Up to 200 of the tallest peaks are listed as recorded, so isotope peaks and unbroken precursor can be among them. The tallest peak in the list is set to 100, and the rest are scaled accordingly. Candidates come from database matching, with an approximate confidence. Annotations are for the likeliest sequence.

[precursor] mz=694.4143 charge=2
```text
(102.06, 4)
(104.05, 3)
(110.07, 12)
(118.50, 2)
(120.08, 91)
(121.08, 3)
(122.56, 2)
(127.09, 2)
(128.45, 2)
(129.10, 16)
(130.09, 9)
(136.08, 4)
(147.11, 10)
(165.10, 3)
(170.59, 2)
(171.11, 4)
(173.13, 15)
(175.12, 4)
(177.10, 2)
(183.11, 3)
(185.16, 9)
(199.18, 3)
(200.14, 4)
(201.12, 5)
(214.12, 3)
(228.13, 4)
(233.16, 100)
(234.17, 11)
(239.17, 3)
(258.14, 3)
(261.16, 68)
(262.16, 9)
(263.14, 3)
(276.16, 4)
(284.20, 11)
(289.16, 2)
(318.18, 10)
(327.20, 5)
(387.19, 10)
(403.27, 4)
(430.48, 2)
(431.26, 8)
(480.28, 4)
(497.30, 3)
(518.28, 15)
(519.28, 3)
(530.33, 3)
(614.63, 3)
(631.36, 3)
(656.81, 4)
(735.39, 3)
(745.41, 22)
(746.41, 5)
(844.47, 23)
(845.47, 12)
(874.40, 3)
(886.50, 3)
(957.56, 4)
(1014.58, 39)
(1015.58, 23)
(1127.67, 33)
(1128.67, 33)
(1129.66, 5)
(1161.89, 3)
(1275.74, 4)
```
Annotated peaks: 102.06 -> immonium E, 120.08 -> immonium F, 121.08 -> immonium F 13C, 129.10 -> y(1)-H2O, 130.09 -> y(1)-NH3, 147.11 -> y(1), 171.11 -> internal LG, 200.14 -> internal NI-CO, 214.12 -> internal VN, 228.13 -> internal NI, 233.16 -> a(2), 234.17 -> a(2) 13C, 258.14 -> y(2)-H2O, 261.16 -> b(2), 262.16 -> b(2) 13C, 276.16 -> y(2), 284.20 -> internal LGL, 318.18 -> internal FLG, 327.20 -> internal LVN, 387.19 -> y(3)-H2O, 403.27 -> a(4), 431.26 -> b(4), 518.28 -> y(4), 519.28 -> y(4) 13C, 631.36 -> y(5), 745.41 -> y(6), 746.41 -> y(6) 13C, 844.47 -> y(7), 845.47 -> y(7) 13C, 957.56 -> y(8), 1014.58 -> y(9), 1015.58 -> y(9) 13C, 1127.67 -> y(10), 1128.67 -> y(10) 13C
Call: IFLGLVNIIEEK
Confidence: high, 99%
Formula: C66H110N14O18
Share of listed intensity explained: 83%
Bonds covered: 9 of 11
Stretches of unproven order: I1-F2, I9-E10

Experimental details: The biological source of the sample is Homo sapiens. Sample conditions: strain: LoVo. Note that fragmentation was by HCD.